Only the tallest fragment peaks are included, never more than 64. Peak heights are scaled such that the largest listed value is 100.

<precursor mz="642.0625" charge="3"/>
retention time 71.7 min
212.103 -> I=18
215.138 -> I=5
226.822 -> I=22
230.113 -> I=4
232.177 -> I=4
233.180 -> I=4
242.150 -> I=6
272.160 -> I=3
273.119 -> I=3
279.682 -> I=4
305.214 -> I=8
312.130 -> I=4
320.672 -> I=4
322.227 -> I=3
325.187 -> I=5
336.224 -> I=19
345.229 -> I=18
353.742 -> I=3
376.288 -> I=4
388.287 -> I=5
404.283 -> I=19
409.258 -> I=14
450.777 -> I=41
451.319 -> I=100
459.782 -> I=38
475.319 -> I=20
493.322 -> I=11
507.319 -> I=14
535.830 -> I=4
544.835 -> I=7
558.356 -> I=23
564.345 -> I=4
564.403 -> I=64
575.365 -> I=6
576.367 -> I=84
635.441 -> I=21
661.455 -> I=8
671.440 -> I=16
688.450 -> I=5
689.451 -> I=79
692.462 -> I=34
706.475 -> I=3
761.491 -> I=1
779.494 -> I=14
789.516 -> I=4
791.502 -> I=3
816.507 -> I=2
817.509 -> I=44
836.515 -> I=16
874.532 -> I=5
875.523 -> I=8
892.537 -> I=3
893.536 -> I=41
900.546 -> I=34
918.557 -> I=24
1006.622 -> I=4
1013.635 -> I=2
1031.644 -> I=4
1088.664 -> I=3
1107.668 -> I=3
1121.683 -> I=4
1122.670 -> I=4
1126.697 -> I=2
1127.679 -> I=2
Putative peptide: (tmtpro)-VATIQTLGGSGALK(tmtpro)
Match probability: 99%
Modified residues: a TMTpro tag on the N-terminus and a TMTpro tag on K14 | Formula: C73[13C]14H152N18[15N]4O25 | Precursor error: +0.3 ppm | Cleavages seen: 13 of 13 | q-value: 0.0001 | Precursor neutral mass: 1923.166 Da | Order not fixed by the main ion series: none
Ion assignments: y1 at 451.319 | b3 at 576.367 | b4 at 689.451 | y2 at 564.403 | b5 at 817.509 | y7 at 893.536 | b6-H2O at 900.546 | y4 at 692.462 | b6 at 918.557 | b3-H2O at 558.356 | y3 at 635.441 | b2 at 475.319 | b1 at 404.283 | QT-H2O internal at 212.103 | y6 at 836.515 | b4-H2O at 671.440 | y5 at 779.494 | y7-H2O at 875.523 | a4 at 661.455 | cleaved tag at 305.214 | IQ internal at 242.150 | TI internal at 215.138 | y8 at 1006.622 | QT internal at 230.113 | b7 at 1031.644 | a1 at 376.288 | a5 at 789.516 | TLG internal at 272.160 | GSGA internal at 273.119 | y9 at 1107.668 | b8 at 1088.664 | b7-H2O at 1013.635 | b9-H2O at 1127.679 | y5-H2O at 761.491

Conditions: Peptides were produced with trypsin as the protease. The instrument in this experiment was Orbitrap Fusion Lumos.